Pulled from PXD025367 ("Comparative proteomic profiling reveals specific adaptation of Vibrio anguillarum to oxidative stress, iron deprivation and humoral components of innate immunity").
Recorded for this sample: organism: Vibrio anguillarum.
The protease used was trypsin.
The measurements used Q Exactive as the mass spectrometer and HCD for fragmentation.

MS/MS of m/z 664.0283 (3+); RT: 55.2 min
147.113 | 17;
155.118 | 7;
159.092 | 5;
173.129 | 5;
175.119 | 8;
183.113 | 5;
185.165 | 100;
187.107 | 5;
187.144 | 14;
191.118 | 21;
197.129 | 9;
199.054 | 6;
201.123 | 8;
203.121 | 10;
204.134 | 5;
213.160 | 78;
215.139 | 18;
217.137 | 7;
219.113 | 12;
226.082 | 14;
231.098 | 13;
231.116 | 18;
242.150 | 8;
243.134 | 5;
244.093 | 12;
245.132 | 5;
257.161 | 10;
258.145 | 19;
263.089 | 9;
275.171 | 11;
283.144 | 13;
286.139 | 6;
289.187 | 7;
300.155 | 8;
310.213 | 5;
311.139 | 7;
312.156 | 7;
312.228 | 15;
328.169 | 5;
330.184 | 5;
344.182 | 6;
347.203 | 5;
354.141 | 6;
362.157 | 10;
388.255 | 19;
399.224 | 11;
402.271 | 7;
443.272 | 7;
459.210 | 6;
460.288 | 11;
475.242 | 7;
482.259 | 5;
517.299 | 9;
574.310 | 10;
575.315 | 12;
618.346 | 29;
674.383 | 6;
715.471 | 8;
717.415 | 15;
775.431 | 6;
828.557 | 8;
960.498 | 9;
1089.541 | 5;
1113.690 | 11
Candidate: IVVMMITLENEVTELQK
Est. probability: 0.99
Mods: none
Monoisotopic mass: 1989.0526 Da
Mass error: +5.2 ppm
Matched intensity: 71%
Measured neutral mass: 1989.063 Da
Annotation: y1 (147.113), internal VT-CO (173.129), internal VT-H2O (183.113), a2 (185.165), internal IT-CO (187.144), internal IT-H2O (197.129), internal VT (201.123), internal VM-CO (203.121), b2 (213.160), internal IT (215.139), internal MI-CO (217.137), internal EN-H2O (226.082), internal TE (231.098), internal VM (231.116), internal LQ (242.150), internal LE (243.134), internal EN (244.093), internal MI (245.132), y2-H2O (257.161), y2-NH3 (258.145), internal MM (263.089), y2 (275.171), b3 (312.228), internal VVM (330.184), internal TLE (344.182), internal VMM (362.157), y3 (388.255), b4 (443.272), internal EVTE (459.210), internal VMMI (475.242), y4 (517.299), b5 (574.310), y5 (618.346), y6 (717.415), y8 (960.498), y9 (1089.541)